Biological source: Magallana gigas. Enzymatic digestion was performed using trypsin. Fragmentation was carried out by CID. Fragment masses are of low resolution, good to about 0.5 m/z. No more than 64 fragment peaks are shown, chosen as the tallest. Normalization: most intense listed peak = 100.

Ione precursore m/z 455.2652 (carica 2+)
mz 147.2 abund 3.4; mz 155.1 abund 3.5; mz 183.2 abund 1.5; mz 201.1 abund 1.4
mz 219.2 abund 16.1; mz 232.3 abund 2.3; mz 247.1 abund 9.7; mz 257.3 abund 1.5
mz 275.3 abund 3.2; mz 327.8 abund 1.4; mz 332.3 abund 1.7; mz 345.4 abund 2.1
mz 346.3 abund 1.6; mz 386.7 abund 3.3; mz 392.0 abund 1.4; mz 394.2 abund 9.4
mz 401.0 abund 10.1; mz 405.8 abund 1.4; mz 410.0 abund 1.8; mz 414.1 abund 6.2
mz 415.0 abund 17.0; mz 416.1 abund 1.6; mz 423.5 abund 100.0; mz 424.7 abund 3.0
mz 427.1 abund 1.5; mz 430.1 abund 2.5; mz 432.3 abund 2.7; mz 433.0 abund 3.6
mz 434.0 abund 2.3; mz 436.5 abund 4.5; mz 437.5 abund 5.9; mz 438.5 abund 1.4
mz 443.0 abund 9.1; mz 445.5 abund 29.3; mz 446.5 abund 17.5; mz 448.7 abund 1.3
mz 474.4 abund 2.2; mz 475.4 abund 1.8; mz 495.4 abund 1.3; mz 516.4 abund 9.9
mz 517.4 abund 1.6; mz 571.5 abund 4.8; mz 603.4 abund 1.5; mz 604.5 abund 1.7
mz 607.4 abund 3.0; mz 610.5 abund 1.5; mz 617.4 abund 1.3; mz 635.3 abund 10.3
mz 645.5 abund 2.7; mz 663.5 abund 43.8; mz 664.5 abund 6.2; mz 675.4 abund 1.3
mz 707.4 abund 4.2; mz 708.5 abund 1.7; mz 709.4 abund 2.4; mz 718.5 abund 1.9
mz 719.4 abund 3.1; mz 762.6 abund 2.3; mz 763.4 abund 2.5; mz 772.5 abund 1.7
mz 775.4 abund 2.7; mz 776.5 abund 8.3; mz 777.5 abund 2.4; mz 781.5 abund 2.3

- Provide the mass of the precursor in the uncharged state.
  The m/z less the proton mass (1.00728), all multiplied by 2, is 908.516 Da.

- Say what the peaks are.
  y1 at 147.2 | a2 at 219.2 | b2 at 247.1 | y2 at 275.3 | b3 at 394.2 | y5 at 516.4 | y5 13C at 517.4 | a6 at 607.4 | b6 at 635.3 | y6-H2O at 645.5 | y6 at 663.5 | y6 13C at 664.5 | y7 at 762.6 | b7 at 763.4

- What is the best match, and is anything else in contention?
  {"M(ox)VFAGIKK": 0.99}